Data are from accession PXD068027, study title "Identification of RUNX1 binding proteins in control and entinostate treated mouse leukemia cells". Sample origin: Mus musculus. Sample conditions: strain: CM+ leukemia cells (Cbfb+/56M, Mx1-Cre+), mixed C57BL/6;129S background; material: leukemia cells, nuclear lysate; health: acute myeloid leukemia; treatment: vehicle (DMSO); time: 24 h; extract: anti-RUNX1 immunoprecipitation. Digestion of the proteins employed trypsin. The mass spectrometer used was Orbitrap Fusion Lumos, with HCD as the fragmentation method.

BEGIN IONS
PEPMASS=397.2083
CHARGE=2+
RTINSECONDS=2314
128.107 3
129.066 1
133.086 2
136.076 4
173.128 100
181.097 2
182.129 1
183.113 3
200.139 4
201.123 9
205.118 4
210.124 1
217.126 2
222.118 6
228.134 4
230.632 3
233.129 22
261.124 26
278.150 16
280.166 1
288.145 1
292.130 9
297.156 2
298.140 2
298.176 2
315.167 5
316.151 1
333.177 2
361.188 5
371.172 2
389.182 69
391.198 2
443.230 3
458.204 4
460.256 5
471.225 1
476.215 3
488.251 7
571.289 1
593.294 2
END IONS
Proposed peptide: VTPYGEK
Confidence: about even
Also possible: nothing close
Measured neutral mass: 792.402 Da
Ions assigned:
a2 173.128
b2 201.123
y3-H2O 315.167
immonium Y 136.076
b4-H2O 443.230
b2-H2O 183.113
y5 593.294
y3 333.177
b3 298.176
b3-H2O 280.166
y3-NH3 316.151
y5-H2O^2 288.145